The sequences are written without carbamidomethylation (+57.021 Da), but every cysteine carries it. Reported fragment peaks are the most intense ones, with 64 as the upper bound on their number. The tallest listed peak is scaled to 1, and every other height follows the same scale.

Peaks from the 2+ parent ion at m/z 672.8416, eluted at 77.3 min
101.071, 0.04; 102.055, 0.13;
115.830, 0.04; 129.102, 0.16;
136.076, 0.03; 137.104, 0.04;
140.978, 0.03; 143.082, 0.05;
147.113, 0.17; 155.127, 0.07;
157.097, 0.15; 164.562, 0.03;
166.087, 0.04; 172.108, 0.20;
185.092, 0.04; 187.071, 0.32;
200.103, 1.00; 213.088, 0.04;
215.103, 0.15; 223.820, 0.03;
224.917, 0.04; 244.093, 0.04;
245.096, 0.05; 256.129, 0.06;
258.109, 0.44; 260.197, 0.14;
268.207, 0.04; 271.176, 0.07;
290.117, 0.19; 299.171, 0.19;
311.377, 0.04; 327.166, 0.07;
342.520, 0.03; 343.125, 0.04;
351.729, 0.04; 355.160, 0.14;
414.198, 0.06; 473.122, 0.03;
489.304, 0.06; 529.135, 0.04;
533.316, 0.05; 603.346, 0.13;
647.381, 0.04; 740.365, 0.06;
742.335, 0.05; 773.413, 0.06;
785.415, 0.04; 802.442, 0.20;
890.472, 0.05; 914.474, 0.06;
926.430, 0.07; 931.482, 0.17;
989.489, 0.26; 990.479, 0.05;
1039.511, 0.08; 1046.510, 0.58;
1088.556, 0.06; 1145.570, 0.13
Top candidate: [Carbamyl]-GVVDEQANSAALK
ID confidence: 99%
Runners-up: none
Modifications: carbamylation on the N-terminus
Calculated mass: 1343.6681 Da
Precursor error: +0.4 ppm
Share of listed intensity explained: 62%
From protein: Protein phosphatase 1 regulatory subunit 21 (PPP1R21, Q6ZMI0)
Location: 30-42
Species: Homo sapiens
Neutral mass: 1343.669 Da
Order not fixed by the main ion series: G1-V2, Q6-A7, S9-A11
Identified fragments:
- 200.103: b2
- 1046.510: y10
- 258.109: internal EQ
- 802.442: y8
- 172.108: a2
- 299.171: b3
- 147.113: y1
- 931.482: y9
- 129.102: y1-H2O
- 215.103: internal VD
- 260.197: y2
- 603.346: y6
- 102.055: imm(E)
- 1145.570: y11
- 271.176: a3
- 414.198: b4
- 489.304: y5
- 742.335: b7
- 143.082: internal AA
- 101.071: imm(Q)
- 785.415: y8-NH3

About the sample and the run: This sample is of Homo sapiens origin. Recorded for this sample: material: cells; strain: 143B.TK- and its rho0 derivative (mixed); method: SILAC labelling, Q Exactive; silac mix: rho0 cells versus parental 143B.TK- cells. The proteins had been digested by trypsin. Peptide fragmentation: HCD.